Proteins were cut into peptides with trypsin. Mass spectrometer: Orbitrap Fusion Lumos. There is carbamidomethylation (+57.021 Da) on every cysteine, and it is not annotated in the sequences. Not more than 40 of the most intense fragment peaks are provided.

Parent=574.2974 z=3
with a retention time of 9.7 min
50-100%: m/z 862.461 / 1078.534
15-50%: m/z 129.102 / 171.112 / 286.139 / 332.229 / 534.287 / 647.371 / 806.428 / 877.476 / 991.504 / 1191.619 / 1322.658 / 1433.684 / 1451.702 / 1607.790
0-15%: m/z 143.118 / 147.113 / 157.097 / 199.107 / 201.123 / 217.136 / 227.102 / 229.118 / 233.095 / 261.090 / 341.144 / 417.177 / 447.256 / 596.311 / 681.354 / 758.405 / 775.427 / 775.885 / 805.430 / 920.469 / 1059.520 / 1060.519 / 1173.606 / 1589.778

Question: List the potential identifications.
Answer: LGVEMLSESQLSDGKK
ID confidence: 99%

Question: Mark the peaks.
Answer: 129.102 y1-H2O; 143.118 a2; 147.113 y1; 157.097 int GV; 171.112 b2; 201.123 int LS; 229.118 int VE; 233.095 int EM-CO; 261.090 int EM; 286.139 int GVE; 332.229 y3; 417.177 int GVEM; 447.256 y4; 534.287 y5; 596.311 y11++; 647.371 y6; 758.405 y7-NH3; 775.427 y7; 775.885 y14++; 862.461 y8; 991.504 y9; 1060.519 y10-H2O; 1078.534 y10; 1173.606 y11-H2O; 1191.619 y11; 1322.658 y12; 1433.684 y13-H2O; 1451.702 y13; 1589.778 y15-H2O; 1607.790 y15

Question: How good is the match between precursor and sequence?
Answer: Using the theoretical m/z of 574.2977, one obtains an error of -0.5 ppm.